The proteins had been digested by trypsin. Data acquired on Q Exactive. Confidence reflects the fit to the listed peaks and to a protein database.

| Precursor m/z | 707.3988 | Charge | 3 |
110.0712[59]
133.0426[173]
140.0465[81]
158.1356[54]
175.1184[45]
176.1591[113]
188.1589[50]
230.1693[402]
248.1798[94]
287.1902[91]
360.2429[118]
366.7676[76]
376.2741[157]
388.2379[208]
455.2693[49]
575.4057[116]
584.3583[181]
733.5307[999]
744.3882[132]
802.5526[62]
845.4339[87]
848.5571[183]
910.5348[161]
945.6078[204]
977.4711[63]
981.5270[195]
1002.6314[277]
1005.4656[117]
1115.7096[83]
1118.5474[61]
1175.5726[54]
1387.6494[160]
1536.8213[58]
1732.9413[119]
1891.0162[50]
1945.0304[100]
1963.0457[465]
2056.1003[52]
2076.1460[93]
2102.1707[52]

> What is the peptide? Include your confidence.
(+229.16)-GTPVC(+57.02)TC(+57.02)IGPN(+0.98)K(+229.16)K(+229.16)
Reliability: 0.99

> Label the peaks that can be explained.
[(376.27, "y1"), (733.53, "y2"), (848.56, "y3"), (945.61, "y4"), (1002.63, "y5"), (1115.71, "y6"), (1536.82, "y9"), (1732.94, "y11"), (287.19, "b1"), (388.24, "b2"), (584.36, "b4"), (744.39, "b5"), (845.43, "b6"), (1005.47, "b7"), (1118.55, "b8"), (1175.57, "b9"), (1387.65, "b11"), (360.24, "a2"), (977.47, "a7"), (133.04, "C(cam) immonium"), (230.17, "intact tag")]

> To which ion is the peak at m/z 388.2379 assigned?
m/z 388.2379 represents b2, namely the first 2 residues (GT), charge 1+.

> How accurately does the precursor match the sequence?
Computed m/z 707.3985, giving +0.4 ppm error.

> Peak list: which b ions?
b1, b2, b4, b5, b6, b7, b8, b9 and b11.